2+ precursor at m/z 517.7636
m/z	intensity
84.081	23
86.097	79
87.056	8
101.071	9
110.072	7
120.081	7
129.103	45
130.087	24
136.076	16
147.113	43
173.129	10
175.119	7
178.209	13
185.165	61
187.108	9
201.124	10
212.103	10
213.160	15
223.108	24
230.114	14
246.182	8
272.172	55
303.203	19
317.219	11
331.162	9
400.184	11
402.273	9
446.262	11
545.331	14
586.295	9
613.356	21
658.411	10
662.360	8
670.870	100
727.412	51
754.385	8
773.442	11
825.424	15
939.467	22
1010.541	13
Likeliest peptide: M[+15.9949]NDLVEGIK
Conf.: 0.99
Elemental formula: C43H75N11O16S | Calculated monoisotopic mass: 1033.5114 Da | Mass error: +1.2 ppm | Share of listed intensity explained: 33% | Cleavages seen: 6 of 8 | Stretches of unproven order: M1-N2, G7-I8
Fragment annotation: 84.08 K-NH3 immonium; 86.10 L/I immonium; 87.06 N immonium; 129.10 y1-H2O; 130.09 y1-NH3; 147.11 y1; 317.22 y3; 446.26 y4; 545.33 y5; 658.41 y6; 773.44 y7

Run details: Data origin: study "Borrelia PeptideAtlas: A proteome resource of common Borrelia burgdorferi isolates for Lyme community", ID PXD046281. organism=Borreliella burgdorferi. Sample conditions: run type: fraction series; strain: B31-5A4; extract: total proteome, high pH reversed-phase fractionation; fraction: fraction 10.